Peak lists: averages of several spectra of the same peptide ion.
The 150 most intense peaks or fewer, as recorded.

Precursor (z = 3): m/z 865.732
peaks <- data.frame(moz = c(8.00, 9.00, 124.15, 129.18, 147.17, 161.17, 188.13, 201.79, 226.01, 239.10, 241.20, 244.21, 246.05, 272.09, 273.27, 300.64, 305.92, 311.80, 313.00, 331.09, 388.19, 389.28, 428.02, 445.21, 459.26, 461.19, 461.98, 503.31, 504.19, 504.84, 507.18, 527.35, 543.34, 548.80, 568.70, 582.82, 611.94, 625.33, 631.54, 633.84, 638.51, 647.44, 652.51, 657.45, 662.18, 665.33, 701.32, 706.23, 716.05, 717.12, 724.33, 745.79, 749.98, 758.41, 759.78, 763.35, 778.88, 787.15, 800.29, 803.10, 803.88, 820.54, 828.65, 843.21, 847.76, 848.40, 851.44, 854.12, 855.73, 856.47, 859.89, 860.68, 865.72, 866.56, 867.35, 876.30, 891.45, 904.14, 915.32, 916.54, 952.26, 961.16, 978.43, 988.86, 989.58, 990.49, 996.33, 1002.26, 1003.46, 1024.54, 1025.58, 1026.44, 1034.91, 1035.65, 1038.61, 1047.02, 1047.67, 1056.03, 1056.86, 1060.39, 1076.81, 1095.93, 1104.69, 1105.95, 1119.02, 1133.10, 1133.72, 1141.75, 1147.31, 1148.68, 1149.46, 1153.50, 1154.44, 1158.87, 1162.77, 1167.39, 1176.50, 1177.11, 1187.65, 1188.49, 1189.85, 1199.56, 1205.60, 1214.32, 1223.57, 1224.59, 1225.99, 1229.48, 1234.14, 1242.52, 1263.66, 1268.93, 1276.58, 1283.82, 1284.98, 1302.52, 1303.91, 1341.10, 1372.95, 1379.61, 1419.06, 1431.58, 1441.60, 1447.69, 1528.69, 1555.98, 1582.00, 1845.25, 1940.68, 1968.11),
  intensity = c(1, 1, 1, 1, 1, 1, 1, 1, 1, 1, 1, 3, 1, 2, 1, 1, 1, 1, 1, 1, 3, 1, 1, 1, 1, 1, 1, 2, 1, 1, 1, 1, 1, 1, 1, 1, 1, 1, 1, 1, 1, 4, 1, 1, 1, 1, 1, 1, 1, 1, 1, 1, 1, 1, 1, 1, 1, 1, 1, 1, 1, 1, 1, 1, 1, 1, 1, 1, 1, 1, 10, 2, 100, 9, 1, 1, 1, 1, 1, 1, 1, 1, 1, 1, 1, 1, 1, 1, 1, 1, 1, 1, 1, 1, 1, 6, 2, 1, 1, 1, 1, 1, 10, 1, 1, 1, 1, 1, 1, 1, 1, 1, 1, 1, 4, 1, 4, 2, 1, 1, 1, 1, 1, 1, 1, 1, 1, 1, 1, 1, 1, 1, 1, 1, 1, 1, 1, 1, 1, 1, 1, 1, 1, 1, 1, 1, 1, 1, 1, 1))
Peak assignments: parent-H2O³⁺ = 859.89; b21²⁺ = 1104.69; b20²⁺ = 1047.02; y23²⁺ = 1162.77; b23²⁺ = 1176.50; b11²⁺ = 647.44; y2 = 244.21; y4 = 388.19; y5 = 503.31; b2 = 272.09; b10²⁺ = 582.82; b18²⁺ = 961.16; b14²⁺ = 759.78; y3 = 331.09; y13-NH3 = 1188.49; y23-H2O²⁺ = 1153.50; y14 = 1302.52; y5 isotope = 504.19; y10 = 990.49; b19²⁺ = 989.58; b13²⁺ = 724.33; y1 = 147.17; y9 = 876.30; y21²⁺ = 1034.91; b22²⁺ = 1133.10; y15 = 1431.58; y4 isotope = 389.28; b13 = 1447.69; b9 = 1035.65; y13 = 1205.60; b11-NH3 = 1276.58; b4 = 527.35
Match: RDVRPPAGWEEPGASNNSGDN[Deamidated]GSPK [0.99]
Formula: C107H163N35O41; Monoisotopic mass: 2594.1746 Da; Matched intensity: 26%; Cleavages seen: 17 of 24; Organism: Escherichia coli

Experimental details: The sample was obtained from Escherichia coli. Note that fragmentation was by HCD. Fragments were measured at unit resolution, so match them within 0.5 m/z.